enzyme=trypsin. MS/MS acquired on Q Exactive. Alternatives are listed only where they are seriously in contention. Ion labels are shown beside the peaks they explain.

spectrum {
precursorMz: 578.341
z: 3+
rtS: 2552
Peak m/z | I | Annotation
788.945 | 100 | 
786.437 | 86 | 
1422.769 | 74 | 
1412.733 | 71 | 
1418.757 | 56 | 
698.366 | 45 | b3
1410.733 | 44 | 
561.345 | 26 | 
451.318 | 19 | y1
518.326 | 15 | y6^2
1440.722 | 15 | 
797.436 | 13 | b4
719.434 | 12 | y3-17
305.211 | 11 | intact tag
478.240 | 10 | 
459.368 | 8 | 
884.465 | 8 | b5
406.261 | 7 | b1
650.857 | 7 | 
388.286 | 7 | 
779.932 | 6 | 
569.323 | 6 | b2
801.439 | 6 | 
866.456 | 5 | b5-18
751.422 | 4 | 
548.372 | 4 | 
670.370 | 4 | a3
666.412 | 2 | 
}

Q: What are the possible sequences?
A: (+304.21)-TYEVSLREK(+304.21) 0.99

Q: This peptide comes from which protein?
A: DNA damage-binding protein 1 (DDB1, Q16531), residues 192 to 200.

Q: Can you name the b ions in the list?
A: b1, b2, b3, b4 and b5.

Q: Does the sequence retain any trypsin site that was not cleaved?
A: 1: after R7.

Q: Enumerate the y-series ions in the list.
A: y1 and y6.